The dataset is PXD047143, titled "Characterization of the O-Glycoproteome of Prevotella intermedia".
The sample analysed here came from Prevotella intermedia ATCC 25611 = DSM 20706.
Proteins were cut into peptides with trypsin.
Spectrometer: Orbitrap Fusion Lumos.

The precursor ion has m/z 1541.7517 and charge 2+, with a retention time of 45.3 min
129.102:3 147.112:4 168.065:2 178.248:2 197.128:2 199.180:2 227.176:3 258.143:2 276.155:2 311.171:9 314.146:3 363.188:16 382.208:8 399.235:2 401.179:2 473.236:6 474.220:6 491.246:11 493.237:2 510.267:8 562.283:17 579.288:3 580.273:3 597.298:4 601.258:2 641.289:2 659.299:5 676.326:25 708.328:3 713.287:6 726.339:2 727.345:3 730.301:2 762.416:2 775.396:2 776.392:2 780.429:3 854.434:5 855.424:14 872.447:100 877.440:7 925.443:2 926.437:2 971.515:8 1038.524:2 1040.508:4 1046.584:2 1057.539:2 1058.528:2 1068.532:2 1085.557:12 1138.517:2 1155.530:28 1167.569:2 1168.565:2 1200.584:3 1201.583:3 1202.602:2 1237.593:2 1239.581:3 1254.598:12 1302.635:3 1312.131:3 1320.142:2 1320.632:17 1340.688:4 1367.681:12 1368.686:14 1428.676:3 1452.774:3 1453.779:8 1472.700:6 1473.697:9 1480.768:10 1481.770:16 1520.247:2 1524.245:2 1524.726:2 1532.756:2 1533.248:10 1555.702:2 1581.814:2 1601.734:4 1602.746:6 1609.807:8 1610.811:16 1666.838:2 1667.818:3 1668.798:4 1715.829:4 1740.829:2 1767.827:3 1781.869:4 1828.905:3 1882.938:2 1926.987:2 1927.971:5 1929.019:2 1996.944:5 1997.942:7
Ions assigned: y(1)-H2O at 129.102; y(1) at 147.112; internal VP at 197.128; a(2) at 199.180; b(2) at 227.176; y(2)-H2O at 258.143; y(2) at 276.155; internal NVP at 311.171; internal NAQ at 314.146; y(3) at 363.188; internal PVNA at 382.208; internal NAQS at 401.179; y(4)-H2O at 473.236; y(4)-NH3 at 474.220; y(4) at 491.246; internal PVNAQ at 510.267; y(5) at 562.283; internal PVNAQS at 597.298; y(6)-NH3 at 659.299; y(6) at 676.326; b(6) at 762.416; y(7) at 775.396; y(8)-H2O at 854.434; y(8)-NH3 at 855.424; y(8) at 872.447; b(7) at 877.440; y(9) at 971.515; b(8) at 1040.508; y(10)-NH3 at 1068.532; y(10) at 1085.557; b(9)-NH3 at 1138.517; b(9) at 1155.530; y(11) at 1200.584; y(11) isotope at 1201.583; b(10)-NH3 at 1237.593; b(10) at 1254.598; y(23)-NH3++ at 1312.131; y(23)++ at 1320.632; b(11) at 1367.681; b(11) isotope at 1368.686; y(25)++ at 1428.676; a(12) at 1452.774; y(14) at 1473.697; b(12) at 1480.768; b(12) isotope at 1481.770; precursor-H2O++ at 1532.756; precursor-NH3++ at 1533.248; a(13) at 1581.814; y(15) at 1602.746; b(13) at 1609.807; b(13) isotope at 1610.811; b(14) at 1666.838; y(16) at 1715.829; b(15) at 1781.869; y(17) at 1828.905; y(18) at 1927.971; b(17) at 1997.942
Candidates: {"IITDYRDYDVLIEGN[Deamidated]TDNVPVNAQSEK": "75%"}
Measured neutral mass: 3081.489 Da